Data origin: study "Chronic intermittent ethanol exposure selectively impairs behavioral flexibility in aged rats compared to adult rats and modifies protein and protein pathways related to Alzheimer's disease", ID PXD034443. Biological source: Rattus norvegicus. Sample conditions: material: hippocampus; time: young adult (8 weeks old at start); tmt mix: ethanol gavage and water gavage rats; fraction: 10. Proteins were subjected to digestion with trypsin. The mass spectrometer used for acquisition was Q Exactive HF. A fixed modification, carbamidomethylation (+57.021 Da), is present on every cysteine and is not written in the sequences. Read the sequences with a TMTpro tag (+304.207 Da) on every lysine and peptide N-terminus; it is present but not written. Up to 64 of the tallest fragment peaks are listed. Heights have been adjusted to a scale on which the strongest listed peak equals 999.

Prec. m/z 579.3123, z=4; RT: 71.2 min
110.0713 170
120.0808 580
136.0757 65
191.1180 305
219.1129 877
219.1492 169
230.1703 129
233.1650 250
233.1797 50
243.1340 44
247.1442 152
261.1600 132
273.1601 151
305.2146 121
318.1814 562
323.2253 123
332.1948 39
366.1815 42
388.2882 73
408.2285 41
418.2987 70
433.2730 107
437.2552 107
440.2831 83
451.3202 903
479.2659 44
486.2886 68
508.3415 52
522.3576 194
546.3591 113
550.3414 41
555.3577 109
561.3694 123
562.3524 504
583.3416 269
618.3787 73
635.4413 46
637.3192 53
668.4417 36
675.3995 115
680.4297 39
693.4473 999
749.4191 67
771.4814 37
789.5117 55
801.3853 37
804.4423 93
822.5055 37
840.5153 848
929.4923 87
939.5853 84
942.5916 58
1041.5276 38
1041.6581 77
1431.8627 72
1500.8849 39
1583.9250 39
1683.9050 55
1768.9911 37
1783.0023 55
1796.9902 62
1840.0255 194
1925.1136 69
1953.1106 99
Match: QLEESQDSLSEELAK (prob. 99%)
Chemical formula: C86[13C]14H166N20[15N]4O37
Error: +0.2 ppm
Backbone bonds with an ion: 7 of 14
Protein's organism: Rattus norvegicus
Measured neutral mass: 2313.220 Da
Residues whose order the peaks leave open: S5-E12
Fragment assignments: intact tag at 305.2146, b1 at 433.2730, y1 at 451.3202, y2 at 522.3576, b2 at 546.3591, y3 at 635.4413, b3 at 675.3995, b4 at 804.4423